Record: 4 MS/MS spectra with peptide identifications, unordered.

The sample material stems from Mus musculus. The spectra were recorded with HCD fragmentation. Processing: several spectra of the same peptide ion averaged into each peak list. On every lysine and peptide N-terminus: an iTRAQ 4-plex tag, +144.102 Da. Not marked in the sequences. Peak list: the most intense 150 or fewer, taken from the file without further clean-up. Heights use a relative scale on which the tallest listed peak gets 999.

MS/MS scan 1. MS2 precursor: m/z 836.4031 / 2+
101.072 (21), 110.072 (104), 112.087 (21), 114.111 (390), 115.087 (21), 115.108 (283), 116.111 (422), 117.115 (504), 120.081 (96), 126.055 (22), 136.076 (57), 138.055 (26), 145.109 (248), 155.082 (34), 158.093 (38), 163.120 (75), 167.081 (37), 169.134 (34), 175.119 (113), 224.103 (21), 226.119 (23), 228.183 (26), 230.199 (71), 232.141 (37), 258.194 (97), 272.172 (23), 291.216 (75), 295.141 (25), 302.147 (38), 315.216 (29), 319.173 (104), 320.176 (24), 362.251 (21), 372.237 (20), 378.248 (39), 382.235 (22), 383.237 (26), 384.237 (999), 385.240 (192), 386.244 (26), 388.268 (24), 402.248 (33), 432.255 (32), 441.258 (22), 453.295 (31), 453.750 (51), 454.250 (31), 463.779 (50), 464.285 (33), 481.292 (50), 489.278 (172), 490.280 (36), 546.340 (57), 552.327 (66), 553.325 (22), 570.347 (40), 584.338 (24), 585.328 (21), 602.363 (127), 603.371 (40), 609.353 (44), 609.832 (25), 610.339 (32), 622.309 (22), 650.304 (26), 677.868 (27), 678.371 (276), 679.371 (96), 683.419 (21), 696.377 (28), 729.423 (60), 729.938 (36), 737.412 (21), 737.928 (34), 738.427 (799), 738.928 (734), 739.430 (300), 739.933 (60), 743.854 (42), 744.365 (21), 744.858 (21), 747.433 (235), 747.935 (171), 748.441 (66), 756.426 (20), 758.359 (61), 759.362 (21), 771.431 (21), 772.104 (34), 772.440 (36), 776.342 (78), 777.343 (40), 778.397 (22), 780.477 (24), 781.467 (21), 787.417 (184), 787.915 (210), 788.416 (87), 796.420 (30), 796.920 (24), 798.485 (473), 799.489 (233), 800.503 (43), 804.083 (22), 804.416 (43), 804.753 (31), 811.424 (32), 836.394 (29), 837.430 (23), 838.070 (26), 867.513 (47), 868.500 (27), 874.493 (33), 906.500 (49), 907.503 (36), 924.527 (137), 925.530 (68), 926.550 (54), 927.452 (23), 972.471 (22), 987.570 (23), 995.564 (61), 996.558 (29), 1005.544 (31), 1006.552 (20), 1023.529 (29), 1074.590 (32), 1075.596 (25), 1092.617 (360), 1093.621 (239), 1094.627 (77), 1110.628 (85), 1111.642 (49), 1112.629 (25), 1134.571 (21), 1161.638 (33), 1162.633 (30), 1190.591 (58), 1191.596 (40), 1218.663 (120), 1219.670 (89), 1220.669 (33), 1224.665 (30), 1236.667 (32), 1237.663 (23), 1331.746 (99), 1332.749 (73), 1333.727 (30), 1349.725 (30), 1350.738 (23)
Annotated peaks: y1 175.119 | y2 232.141 | y3 319.173 | y4 432.255 | y5 489.278 | y6 602.363 | y8 798.485 | y12 1190.591 | b1 258.194 | b2 315.216 | b5 650.304 | y1-NH3 158.093 | y3-NH3 302.147 | y7-H2O 683.419 | y8-H2O 780.477 | y9-H3PO4 867.513 | y10-H3PO4 924.527 | y11-H3PO4 995.564 | y12-H3PO4 1092.617 | b3-H3PO4 384.237 | b4-H3PO4 481.292 | b5-H3PO4 552.327 | b6-H3PO4 609.353 | b7-H3PO4 776.342 | b9-H3PO4 972.471 | a1 230.199 | a5 622.309 | p-H3PO4^2 787.417 | p^2 836.394 | int. PAG 226.119 | Imm-R-NH3 112.087 | cleaved tag 145.109 | tag reporter 114.111 | tag reporter 115.108 | tag reporter 116.111 | tag reporter 117.115 | y3 isotope 320.176 | b3-H3PO4 isotope 385.240 | b3-H3PO4 2nd isotope 386.244 | y5 isotope 490.280 | b5-H3PO4 isotope 553.325 | y6 isotope 603.371 | b7-H3PO4 isotope 777.343 | y8-H2O isotope 781.467 | p-H3PO4^2 isotope 787.915 | p-H3PO4^2 2nd isotope 788.416 | y8 isotope 799.489 | y8 2nd isotope 800.503 | y10-H3PO4 isotope 925.530 | y11-H3PO4 isotope 996.558 | y12-H3PO4 isotope 1093.621 | y12-H3PO4 2nd isotope 1094.627 | y12 isotope 1191.596
Match: LGS(ph)PAGS(ph)PVLGISGR [99%]

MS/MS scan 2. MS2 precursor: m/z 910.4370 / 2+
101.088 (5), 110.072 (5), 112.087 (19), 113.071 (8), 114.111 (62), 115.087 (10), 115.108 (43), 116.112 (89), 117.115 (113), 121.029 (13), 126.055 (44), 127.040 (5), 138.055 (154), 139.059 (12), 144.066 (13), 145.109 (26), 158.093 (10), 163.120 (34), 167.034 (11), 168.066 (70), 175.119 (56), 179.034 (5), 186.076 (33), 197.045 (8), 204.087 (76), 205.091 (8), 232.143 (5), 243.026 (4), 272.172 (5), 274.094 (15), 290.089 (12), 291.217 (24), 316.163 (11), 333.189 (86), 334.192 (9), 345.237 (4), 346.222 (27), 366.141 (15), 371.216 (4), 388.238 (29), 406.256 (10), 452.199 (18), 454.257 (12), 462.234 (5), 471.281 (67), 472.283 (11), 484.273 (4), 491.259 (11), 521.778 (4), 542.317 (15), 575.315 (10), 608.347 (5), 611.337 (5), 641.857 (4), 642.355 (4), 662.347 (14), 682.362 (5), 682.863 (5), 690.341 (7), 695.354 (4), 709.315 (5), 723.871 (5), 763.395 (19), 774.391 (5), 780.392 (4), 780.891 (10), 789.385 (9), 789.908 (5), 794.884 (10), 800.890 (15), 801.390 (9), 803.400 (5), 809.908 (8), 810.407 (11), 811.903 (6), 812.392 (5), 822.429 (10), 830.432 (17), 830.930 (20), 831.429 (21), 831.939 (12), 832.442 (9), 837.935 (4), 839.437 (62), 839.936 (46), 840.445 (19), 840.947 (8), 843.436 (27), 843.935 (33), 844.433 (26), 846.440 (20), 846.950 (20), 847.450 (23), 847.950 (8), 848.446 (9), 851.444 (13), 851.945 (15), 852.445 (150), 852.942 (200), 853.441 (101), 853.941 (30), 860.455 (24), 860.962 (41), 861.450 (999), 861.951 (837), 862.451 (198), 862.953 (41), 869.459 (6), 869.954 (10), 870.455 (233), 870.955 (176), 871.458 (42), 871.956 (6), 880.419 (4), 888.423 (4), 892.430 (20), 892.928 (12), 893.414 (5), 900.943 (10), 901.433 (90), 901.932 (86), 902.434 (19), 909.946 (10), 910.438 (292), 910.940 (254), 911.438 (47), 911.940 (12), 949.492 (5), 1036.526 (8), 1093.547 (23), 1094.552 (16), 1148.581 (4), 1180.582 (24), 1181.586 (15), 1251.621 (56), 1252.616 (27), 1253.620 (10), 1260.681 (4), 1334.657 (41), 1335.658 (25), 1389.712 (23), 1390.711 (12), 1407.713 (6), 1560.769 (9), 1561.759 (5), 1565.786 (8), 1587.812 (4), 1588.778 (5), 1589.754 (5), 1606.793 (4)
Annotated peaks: y1 175.119 | y3 333.189 | y4 462.234 | y5 575.315 | y6 662.347 | y7 763.395 | y9 949.492 | y10 1036.526 | y11 1093.547 | y12 1180.582 | y13 1251.621 | b1 232.143 | b2 388.238 | y1-NH3 158.093 | y3-NH3 316.163 | y14-H3PO4 1334.657 | b2-NH3 371.216 | b3-H3PO4 471.281 | b4-H3PO4 542.317 | b5-H2O 709.315 | b13-H3PO4 1389.712 | b13-H3PO4^2 695.354 | b14-H3PO4^2 723.871 | b15-H3PO4^2 774.391 | p-H3PO4^2 861.450 | p-H2O^2 901.433 | p^2 910.438 | Imm-R-NH3 112.087 | cleaved tag 145.109 | tag reporter 114.111 | tag reporter 115.108 | tag reporter 116.112 | tag reporter 117.115 | y3 isotope 334.192 | b3-H3PO4 isotope 472.283 | p-H3PO4^2 isotope 861.951 | p-H3PO4^2 2nd isotope 862.451 | p-H3PO4^2 3rd isotope 862.953 | p-H2O^2 isotope 901.932 | p-H2O^2 2nd isotope 902.434 | p^2 isotope 910.940 | p^2 2nd isotope 911.438 | p^2 3rd isotope 911.940 | y11 isotope 1094.552 | y12 isotope 1181.586 | y13 isotope 1252.616 | y13 2nd isotope 1253.620 | y14-H3PO4 isotope 1335.658 | b13-H3PO4 isotope 1390.711
Match: SRT(ph)ASGSSVTSLEGTR [90%] / S(ph)RTASGSSVTSLEGTR [10%]

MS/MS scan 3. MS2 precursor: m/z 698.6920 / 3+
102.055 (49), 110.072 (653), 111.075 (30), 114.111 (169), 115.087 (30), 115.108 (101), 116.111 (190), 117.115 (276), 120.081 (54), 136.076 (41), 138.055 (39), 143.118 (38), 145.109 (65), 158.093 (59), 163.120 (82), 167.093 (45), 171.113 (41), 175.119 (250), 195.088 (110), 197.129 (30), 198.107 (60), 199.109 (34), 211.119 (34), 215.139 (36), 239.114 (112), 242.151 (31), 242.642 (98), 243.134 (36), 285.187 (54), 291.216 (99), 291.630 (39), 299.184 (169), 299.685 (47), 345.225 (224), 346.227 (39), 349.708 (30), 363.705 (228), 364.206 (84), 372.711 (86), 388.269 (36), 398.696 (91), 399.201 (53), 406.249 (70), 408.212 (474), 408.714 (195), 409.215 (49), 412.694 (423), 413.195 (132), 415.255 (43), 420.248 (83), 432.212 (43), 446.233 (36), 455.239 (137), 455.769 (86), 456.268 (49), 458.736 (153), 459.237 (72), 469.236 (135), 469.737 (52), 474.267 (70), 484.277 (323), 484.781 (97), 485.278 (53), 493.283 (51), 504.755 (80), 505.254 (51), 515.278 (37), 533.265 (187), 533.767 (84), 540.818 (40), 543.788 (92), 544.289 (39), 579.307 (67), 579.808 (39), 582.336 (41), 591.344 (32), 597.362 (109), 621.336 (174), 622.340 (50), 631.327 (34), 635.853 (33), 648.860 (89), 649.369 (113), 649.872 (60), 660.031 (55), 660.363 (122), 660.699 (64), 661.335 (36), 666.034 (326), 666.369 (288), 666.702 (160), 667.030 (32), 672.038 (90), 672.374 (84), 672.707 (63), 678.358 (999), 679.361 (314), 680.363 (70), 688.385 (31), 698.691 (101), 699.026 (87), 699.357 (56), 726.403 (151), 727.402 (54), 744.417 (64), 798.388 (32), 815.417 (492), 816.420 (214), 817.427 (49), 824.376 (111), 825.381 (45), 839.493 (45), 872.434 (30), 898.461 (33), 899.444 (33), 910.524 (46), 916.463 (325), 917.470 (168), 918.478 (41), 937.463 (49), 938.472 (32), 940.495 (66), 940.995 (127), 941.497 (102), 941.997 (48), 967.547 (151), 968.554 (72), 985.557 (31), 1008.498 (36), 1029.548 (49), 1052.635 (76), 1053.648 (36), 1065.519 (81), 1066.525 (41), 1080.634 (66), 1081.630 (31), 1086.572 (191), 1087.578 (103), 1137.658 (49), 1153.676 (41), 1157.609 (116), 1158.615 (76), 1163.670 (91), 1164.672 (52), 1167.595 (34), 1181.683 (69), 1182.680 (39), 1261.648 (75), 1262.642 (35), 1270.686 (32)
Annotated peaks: y1 175.119 | y3 345.225 | y4 474.267 | y5 621.336 | y6 678.358 | y7 815.417 | y7^2 408.212 | y8 916.463 | y8^2 458.736 | y9 1029.548 | y9^2 515.278 | y10 1086.572 | y10^2 543.788 | y11 1157.609 | y11^2 579.307 | y12 1270.686 | y12^2 635.853 | b2 415.255 | b3^2 291.630 | b5 824.376 | b5^2 412.694 | b6 937.463 | b6^2 469.236 | b7 1008.498 | b7^2 504.755 | b8 1065.519 | b8^2 533.265 | y1-NH3 158.093 | y6-NH3 661.335 | y7-NH3 798.388 | y8-H2O 898.461 | y8-NH3 899.444 | b3-H3PO4 484.277 | b3-H3PO4^2 242.642 | b4-H3PO4 597.362 | b4-H3PO4^2 299.184 | b5-H3PO4 726.403 | b5-H3PO4^2 363.705 | b6-H3PO4 839.493 | b6-H3PO4^2 420.248 | b7-H3PO4 910.524 | b7-H3PO4^2 455.769 | b8-H3PO4 967.547 | b9-H3PO4 1080.634 | b9-H3PO4^2 540.818 | b10-H3PO4 1181.683 | b10-H2O 1261.648 | b10-H3PO4^2 591.344 | b10-H2O^2 631.327 | b12-H3PO4^2 688.385 | p-H3PO4^3 666.034 | p^3 698.691 | int. GL-CO 143.118 | int. HG-CO 167.093 | int. GL 171.113 | int. HG 195.088 | int. LT-H2O 197.129 | int. TH-CO 211.119 | int. LT 215.139 | int. TH 239.114 | int. IAG 242.151 | int. IE 243.134 | int. GLTH 409.215 | Imm-E 102.055 | Imm-H 110.072 | Imm-F 120.081 | cleaved tag 145.109 | tag reporter 114.111 | tag reporter 115.108 | tag reporter 116.111 | tag reporter 117.115 | Imm-H isotope 111.075 | b4-H3PO4^2 isotope 299.685 | y3 isotope 346.227 | b5-H3PO4^2 isotope 364.206 | y7^2 isotope 408.714 | b5^2 isotope 413.195 | b7-H3PO4^2 isotope 456.268 | y8^2 isotope 459.237 | b6^2 isotope 469.737 | b3-H3PO4 isotope 485.278 | b7^2 isotope 505.254 | b8^2 isotope 533.767 | y10^2 isotope 544.289 | y11^2 isotope 579.808 | y5 isotope 622.340 | p-H3PO4^3 isotope 666.369 | p-H3PO4^3 2nd isotope 666.702 | p-H3PO4^3 3rd isotope 667.030 | y6 isotope 679.361 | y6 2nd isotope 680.363 | p^3 isotope 699.026 | p^3 2nd isotope 699.357 | b5-H3PO4 isotope 727.402 | y7 isotope 816.420 | y7 2nd isotope 817.427 | b5 isotope 825.381 | y8 isotope 917.470 | y8 2nd isotope 918.478 | b6 isotope 938.472 | b8-H3PO4 isotope 968.554 | b8 isotope 1066.525 | b9-H3PO4 isotope 1081.630 | y10 isotope 1087.578 | y11 isotope 1158.615 | b10-H3PO4 isotope 1182.680 | b10-H2O isotope 1262.642
Match: RNS(ph)IEIAGLTHGFEGLR [99%]

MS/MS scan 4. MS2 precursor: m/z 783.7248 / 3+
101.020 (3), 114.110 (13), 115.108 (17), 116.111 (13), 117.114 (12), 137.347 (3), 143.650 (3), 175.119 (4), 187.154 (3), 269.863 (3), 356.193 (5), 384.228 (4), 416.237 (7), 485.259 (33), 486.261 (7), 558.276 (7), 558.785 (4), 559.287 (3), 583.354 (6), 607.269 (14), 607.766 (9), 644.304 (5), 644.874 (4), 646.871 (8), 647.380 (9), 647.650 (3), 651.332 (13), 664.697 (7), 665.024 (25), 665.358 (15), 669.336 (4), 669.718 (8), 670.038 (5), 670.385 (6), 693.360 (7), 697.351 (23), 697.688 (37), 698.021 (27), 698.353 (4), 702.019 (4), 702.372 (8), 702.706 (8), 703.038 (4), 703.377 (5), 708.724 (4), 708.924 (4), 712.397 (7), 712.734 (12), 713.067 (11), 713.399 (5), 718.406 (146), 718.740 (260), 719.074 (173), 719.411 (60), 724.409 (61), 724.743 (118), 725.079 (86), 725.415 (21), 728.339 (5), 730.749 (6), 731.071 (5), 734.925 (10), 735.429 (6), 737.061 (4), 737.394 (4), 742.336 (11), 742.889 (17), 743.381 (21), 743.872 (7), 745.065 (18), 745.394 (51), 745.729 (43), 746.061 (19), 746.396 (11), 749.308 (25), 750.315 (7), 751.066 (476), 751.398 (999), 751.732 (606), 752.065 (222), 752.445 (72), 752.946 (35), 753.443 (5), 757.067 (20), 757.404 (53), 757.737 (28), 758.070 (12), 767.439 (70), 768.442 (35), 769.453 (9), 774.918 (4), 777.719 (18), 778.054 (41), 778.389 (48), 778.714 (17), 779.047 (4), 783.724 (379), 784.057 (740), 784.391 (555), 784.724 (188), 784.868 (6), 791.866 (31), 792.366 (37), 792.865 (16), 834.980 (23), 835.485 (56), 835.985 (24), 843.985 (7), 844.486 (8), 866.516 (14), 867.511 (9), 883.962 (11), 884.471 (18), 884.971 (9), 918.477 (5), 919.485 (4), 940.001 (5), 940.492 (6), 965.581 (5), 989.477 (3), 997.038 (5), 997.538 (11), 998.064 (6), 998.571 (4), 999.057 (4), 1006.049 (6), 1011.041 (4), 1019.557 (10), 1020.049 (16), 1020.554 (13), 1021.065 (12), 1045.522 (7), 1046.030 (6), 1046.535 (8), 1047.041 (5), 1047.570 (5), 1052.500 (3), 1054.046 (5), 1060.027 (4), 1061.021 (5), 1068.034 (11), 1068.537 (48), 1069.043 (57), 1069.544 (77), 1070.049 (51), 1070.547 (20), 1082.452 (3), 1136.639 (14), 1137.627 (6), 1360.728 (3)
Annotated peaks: y1 175.119 | y5 583.354 | y6 670.385 | y7 767.439 | y7^2 384.228 | y8 866.516 | y9 965.581 | y11 1136.639 | y12^2 646.871 | y16^2 883.962 | y18^2 1045.522 | y18^3 697.351 | b2 416.237 | b8^2 607.269 | b11^2 742.336 | b12^2 791.866 | y3-NH3 356.193 | y16-H3PO4^2 834.980 | y17-H3PO4^2 918.477 | b3-H3PO4 485.259 | b5-H3PO4 749.308 | b8-H3PO4^2 558.276 | b11-H3PO4^2 693.360 | b12-H3PO4^2 742.889 | b16-H3PO4^2 940.001 | p-H3PO4^3 751.066 | p-H2O^3 777.719 | p-NH3^3 778.054 | p^3 783.724 | tag reporter 114.110 | tag reporter 115.108 | tag reporter 116.111 | tag reporter 117.114 | b3-H3PO4 isotope 486.261 | b8-H3PO4^2 isotope 558.785 | b8-H3PO4^2 2nd isotope 559.287 | b8^2 isotope 607.766 | y12^2 isotope 647.380 | y18^3 isotope 697.688 | y18^3 2nd isotope 698.021 | y18^3 3rd isotope 698.353 | b12-H3PO4^2 isotope 743.381 | b12-H3PO4^2 2nd isotope 743.872 | b5-H3PO4 isotope 750.315 | p-H3PO4^3 isotope 751.398 | p-H3PO4^3 2nd isotope 751.732 | p-H3PO4^3 3rd isotope 752.065 | y7 isotope 768.442 | y7 2nd isotope 769.453 | p-NH3^3 isotope 778.389 | p-NH3^3 2nd isotope 778.714 | p-NH3^3 3rd isotope 779.047 | p^3 isotope 784.057 | p^3 2nd isotope 784.391 | p^3 3rd isotope 784.724 | b12^2 isotope 792.366 | b12^2 2nd isotope 792.865 | y8 isotope 867.511 | y16^2 isotope 884.471 | y16^2 2nd isotope 884.971 | b16-H3PO4^2 isotope 940.492 | y18^2 isotope 1046.030 | y18^2 2nd isotope 1046.535 | y18^2 3rd isotope 1047.041 | y11 isotope 1137.627
Match: DRS(ph)PS(ph)PLRGNVVPSPLPTR [90%]